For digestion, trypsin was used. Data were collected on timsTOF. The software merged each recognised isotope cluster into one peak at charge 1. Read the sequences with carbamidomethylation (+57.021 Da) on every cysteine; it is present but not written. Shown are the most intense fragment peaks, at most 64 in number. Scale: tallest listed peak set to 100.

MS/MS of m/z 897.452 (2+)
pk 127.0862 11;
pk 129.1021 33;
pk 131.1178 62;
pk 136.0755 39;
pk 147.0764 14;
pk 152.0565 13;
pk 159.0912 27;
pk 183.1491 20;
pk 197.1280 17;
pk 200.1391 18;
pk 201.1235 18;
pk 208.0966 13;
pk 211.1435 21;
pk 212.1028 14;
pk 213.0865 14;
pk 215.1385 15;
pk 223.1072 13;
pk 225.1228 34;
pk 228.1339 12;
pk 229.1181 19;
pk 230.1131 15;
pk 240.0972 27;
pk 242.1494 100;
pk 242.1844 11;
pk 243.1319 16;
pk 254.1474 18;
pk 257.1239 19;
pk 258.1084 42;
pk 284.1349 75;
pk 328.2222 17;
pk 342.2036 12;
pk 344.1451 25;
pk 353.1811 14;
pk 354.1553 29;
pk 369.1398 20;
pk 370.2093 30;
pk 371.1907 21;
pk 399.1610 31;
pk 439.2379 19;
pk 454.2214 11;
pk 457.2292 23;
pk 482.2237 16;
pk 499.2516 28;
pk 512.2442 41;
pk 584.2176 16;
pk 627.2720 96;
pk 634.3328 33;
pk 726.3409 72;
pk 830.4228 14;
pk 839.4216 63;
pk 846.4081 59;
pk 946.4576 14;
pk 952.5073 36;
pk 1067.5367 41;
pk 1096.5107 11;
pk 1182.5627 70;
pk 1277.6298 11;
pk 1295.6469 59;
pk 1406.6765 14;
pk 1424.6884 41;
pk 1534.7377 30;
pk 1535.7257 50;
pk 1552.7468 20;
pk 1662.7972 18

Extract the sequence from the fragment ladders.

The precursor is at m/z 897.452, its charge is 2+, and its neutral mass is 1792.889 Da.

y series (read from the C-terminus; start 19.018, water plus a proton):
y1 147.0764: +128.0586 = Q
y2 284.1349: +137.0585 = H
y3 399.1610: +115.0261 = D
y4 512.2442: +113.0832 = L/I
y5 627.2720: +115.0278 = D
y6 726.3409: +99.0689 = V
y7 839.4216: +113.0807 = L/I
y8 952.5073: +113.0857 = L/I
y9 1067.5367: +115.0294 = D
y10 1182.5627: +115.0260 = D
y11 1295.6469: +113.0842 = L/I
y12 1424.6884: +129.0415 = E
y13 1552.7468: +128.0584 = Q
Beyond the last y ion, up to the whole peptide (MH+): 241.15 = a gap (could be L/I + Q, in either order)

The b series goes from the N-terminus, and its starting value is a proton (1.007):
b2 242.1494: +241.1421 = a gap (could be L/I + Q, in either order)
b3 370.2093: +128.0599 = Q
b4 499.2516: +129.0423 = E

Partial sequence: <241.1421>QELDDLLVDLDHQ. L stands for leucine or isoleucine, which have the same mass.

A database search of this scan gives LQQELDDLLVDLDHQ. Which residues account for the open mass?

LQ weighs 241.143, for the gap of 241.1421.
The whole peptide comes to 1792.884 Da, against 1792.889 measured.

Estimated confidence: almost certain, 99%
What each peak is:
y(1)	147.0764
int LD-CO	201.1235
int EL-CO	215.1385
b(2)-NH3	225.1228
int LD	229.1181
int QE-CO	230.1131
int QE-H2O	240.0972
b(2)	242.1494
int EL	243.1319
int QQ	257.1239
int QE	258.1084
y(2)	284.1349
int DLL	342.2036
int LDD	344.1451
b(3)-NH3	353.1811
b(3)	370.2093
int QEL	371.1907
y(3)	399.1610
int LDDL	457.2292
b(4)-NH3	482.2237
b(4)	499.2516
y(4)	512.2442
y(5)	627.2720
y(6)	726.3409
y(7)	839.4216
y(8)	952.5073
y(9)	1067.5367
y(10)	1182.5627
y(11)-H2O	1277.6298
y(11)	1295.6469
y(12)-H2O	1406.6765
y(12)	1424.6884
y(13)-H2O	1534.7377
y(13)-NH3	1535.7257
y(13)	1552.7468
y(14)-H2O	1662.7972